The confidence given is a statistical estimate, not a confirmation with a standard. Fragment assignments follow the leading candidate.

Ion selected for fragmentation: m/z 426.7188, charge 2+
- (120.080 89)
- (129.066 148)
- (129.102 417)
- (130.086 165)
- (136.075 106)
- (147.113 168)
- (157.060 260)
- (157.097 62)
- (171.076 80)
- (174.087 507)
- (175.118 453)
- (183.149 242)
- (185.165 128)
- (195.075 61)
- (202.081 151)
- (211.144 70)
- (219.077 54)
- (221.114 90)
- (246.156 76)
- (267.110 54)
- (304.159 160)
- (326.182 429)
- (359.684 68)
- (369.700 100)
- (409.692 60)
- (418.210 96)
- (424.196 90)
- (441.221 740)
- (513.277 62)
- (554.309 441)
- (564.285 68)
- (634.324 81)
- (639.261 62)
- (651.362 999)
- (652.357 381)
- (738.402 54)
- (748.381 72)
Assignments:
y1	175.118
y2	304.159
y3	441.221
y4	554.309
y5	651.362
y5++	326.182
y6	738.402
y6++	369.700
b2	202.081
y3-NH3	424.196
y5-NH3	634.324
a2	174.087
precursor-NH3++	418.210
int(PL-CO)	183.149
int(PL)	211.144
int(HE)	267.110
Proposed sequence: NSPLHER - 99%
Molecular formula: C35H57N13O12
Theoretical neutral mass: 851.4250 Da
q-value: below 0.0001
Protein match: Vitamin K-dependent gamma-carboxylase (Ggcx, O88496)
Residues: 674-680
Organism: Rattus norvegicus
Order not fixed by the main ion series: none

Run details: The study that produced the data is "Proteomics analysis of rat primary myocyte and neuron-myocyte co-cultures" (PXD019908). The biological material was derived from Rattus norvegicus. Peptides were produced with trypsin as the protease. Mass spectrometer used: Q Exactive.